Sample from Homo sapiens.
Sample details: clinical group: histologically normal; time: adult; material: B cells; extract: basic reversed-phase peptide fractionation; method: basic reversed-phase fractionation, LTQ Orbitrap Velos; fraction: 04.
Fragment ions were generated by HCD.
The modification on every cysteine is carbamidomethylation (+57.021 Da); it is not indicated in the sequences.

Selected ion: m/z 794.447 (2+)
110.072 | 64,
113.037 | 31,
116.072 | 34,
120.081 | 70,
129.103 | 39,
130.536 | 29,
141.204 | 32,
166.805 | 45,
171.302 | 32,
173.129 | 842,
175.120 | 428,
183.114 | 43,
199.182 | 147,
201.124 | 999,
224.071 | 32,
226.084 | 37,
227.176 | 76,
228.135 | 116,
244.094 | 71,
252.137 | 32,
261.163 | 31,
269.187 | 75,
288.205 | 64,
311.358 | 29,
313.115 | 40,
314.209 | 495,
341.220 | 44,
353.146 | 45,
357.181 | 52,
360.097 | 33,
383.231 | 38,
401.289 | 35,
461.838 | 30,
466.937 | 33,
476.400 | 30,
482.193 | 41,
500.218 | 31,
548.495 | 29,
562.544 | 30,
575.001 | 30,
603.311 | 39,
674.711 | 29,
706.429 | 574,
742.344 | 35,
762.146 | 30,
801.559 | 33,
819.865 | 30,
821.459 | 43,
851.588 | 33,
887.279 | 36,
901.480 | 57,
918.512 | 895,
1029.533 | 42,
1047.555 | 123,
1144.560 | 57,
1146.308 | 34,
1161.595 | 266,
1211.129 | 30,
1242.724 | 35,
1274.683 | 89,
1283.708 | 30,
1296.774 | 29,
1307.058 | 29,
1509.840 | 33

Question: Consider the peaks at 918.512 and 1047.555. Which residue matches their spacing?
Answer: For a gap of 129.043, the match is glutamate (E), with residue mass 129.043.

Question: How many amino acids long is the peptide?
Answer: 14 residues.

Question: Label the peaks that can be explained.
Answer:
m/z 175.120: y1 +R
m/z 288.205: y2 +L
m/z 401.289: y3 +L
m/z 706.429: y6 +GTF
m/z 821.459: y7 +D
m/z 918.512: y8 +P
m/z 1047.555: y9 +E
m/z 1161.595: y10 +N
m/z 1274.683: y11 +L
m/z 201.124: b2 +SL
m/z 314.209: b3 +L
m/z 901.480: y8-NH3
m/z 1029.533: y9-H2O
m/z 1144.560: y10-NH3
m/z 183.114: b2-H2O
m/z 173.129: a2
m/z 199.182: LL-CO internal
m/z 226.084: NE-H2O internal
m/z 227.176: LL internal
m/z 228.135: LN internal
m/z 244.094: NE internal
m/z 261.163: FL internal
m/z 341.220: LLN internal
m/z 357.181: LNE internal
m/z 120.081: immonium F

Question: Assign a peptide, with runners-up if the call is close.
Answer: SLLLNEPDGTFLLR
Assignment confidence: almost certain